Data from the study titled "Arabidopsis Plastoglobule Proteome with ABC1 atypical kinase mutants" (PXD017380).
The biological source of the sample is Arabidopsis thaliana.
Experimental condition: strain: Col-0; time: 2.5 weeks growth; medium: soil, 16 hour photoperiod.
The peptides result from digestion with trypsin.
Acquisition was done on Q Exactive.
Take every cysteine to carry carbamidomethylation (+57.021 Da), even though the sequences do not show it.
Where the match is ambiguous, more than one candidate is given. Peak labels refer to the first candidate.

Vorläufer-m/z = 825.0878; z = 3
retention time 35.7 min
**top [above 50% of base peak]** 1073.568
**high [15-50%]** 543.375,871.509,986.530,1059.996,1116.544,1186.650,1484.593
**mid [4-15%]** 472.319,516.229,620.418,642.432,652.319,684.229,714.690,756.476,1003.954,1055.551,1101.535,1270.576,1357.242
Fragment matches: y4 at 472.32; y6 at 642.43; y7 at 756.48; y8 at 871.51; y9 at 986.53; y10 at 1073.57; y11 at 1186.65; b9 at 1101.54; y10-H2O at 1055.55; b11-NH3 at 1270.58; internal QQCV at 516.23
What it could be:
- QKLQQCVTDGELSDDNVAALLR (strong, 90%)
Calculated monoisotopic mass: 2472.2279 Da
Error: +5.5 ppm
Matched intensity: 61%
Bonds covered: 8 of 21
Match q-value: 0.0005
Order taken from the database: Q1-D9, G10-E11, V17-A18, A19-R22